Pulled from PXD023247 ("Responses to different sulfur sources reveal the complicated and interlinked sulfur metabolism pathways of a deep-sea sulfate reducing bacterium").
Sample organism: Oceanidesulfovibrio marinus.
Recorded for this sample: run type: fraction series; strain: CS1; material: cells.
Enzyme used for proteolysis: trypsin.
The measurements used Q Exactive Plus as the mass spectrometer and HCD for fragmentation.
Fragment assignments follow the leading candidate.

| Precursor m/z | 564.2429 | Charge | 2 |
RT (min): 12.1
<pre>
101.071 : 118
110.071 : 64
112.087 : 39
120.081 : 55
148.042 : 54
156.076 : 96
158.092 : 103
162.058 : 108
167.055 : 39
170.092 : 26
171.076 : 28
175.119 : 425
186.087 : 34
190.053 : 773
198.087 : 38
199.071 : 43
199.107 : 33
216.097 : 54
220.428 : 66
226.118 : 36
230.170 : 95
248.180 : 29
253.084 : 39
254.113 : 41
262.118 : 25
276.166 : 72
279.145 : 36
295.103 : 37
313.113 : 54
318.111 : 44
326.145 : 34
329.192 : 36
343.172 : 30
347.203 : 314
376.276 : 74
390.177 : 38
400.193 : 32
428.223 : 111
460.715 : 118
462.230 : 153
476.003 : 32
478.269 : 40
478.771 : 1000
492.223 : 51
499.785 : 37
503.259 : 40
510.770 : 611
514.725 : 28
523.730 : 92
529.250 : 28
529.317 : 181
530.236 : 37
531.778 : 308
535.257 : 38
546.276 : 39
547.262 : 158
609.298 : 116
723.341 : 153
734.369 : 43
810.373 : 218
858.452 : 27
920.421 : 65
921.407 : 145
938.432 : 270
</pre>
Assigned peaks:
175.119,y1 +R
276.166,y2 +T
347.203,y3 +A
462.230,y4 +D
609.298,y5 +F
723.341,y6 +N
810.373,y7 +S
938.432,y8 +Q
190.053,b1 +(+42.01)-M(+15.99)
318.111,b2 +Q
158.092,y1-NH3
329.192,y3-H2O
920.421,y8-H2O
921.407,y8-NH3
460.715,y8-H2O++
254.113,b2-CH4SO
162.058,a1
198.087,int(QS-H2O)
216.097,int(QS)
262.118,int(NF)
101.071,immonium Q
112.087,immonium R-NH3
120.081,immonium F
Best hit: (+42.01)-M(+15.99)QSNFDATR (confidence 99%)
Mods: acetylation on the N-terminus and oxidation on M1 | Chemical formula: C45H70N14O18S | Precursor mass error: -0.1 ppm | Share of listed intensity explained: 47% | Backbone bonds with an ion: 8 of 8 | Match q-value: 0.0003 | Precursor neutral mass: 1126.471 Da